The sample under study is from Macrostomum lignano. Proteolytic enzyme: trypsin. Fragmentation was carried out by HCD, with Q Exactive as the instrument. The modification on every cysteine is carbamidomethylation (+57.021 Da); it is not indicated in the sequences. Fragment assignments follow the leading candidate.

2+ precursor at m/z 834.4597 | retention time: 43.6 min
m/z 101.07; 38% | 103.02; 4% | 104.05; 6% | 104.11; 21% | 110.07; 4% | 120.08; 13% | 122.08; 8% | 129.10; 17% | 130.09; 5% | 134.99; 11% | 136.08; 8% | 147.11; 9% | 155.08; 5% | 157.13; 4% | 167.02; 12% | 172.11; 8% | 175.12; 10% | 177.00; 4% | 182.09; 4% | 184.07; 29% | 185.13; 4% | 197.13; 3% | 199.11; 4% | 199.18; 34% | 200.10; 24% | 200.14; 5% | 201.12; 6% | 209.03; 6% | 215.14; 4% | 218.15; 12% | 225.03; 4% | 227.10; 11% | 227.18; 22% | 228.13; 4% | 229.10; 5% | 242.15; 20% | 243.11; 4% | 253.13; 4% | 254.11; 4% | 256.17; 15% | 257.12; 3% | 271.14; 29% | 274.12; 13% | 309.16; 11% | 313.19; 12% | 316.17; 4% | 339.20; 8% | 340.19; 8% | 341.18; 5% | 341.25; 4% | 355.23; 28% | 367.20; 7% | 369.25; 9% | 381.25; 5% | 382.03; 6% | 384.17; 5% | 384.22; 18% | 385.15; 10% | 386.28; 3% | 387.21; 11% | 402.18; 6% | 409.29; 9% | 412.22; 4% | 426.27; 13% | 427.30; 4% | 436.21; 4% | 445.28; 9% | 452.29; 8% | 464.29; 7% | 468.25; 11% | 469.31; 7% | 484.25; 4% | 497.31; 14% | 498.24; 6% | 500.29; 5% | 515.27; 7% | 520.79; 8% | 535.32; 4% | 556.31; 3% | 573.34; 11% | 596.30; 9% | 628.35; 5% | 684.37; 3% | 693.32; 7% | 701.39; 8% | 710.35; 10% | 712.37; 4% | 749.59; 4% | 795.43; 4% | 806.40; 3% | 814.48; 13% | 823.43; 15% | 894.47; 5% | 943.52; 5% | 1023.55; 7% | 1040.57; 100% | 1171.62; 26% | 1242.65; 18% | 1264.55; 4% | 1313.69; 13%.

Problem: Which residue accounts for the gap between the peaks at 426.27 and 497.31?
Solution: The difference is 71.04, which corresponds to alanine (A), residue mass 71.04.

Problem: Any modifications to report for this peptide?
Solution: Negative.

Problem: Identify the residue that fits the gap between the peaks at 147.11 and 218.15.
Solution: Subtraction gives 71.04, which matches the residue mass of alanine (A) (71.04).

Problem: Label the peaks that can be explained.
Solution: 147.11 -> y1 | 218.15 -> y2 | 445.28 -> y4 | 573.34 -> y5 | 701.39 -> y6 | 814.48 -> y7 | 943.52 -> y8 | 1040.57 -> y9 | 520.79 -> y9++ | 1171.62 -> y10 | 1242.65 -> y11 | 1313.69 -> y12 | 227.18 -> b2 | 355.23 -> b3 | 426.27 -> b4 | 497.31 -> b5 | 628.35 -> b6 | 129.10 -> y1-H2O | 130.09 -> y1-NH3 | 200.14 -> y2-H2O | 201.12 -> y2-NH3 | 556.31 -> y5-NH3 | 684.37 -> y6-NH3 | 1023.55 -> y9-NH3 | 712.37 -> y13-H2O++ | 199.18 -> a2 | 469.31 -> a5 | 271.14 -> int(QAA) | 274.12 -> int(AAM) | 313.19 -> int(LQA) | 340.19 -> int(PEL) | 384.22 -> int(LQAA) | 402.18 -> int(QAAM) | 468.25 -> int(PELQ) | 484.25 -> int(LQQN) | 596.30 -> int(PELQQ) | 710.35 -> int(PELQQN) | 101.07 -> imm. Q | 104.05 -> imm. M

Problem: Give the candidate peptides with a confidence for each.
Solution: LLQAAMPELQQNIAK
Confidence in the match: 99%

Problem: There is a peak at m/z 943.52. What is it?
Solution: Ion: y8. m/z: 943.52. Corresponds to the last 8 residues (ELQQNIAK), charge 1+.

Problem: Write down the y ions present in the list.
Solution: y1, y2, y4, y5, y6, y7, y8, y9, y10, y11 and y12.

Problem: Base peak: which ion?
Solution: mz=1040.57; ion=y9; description=the last 9 residues (PELQQNIAK), charge 1+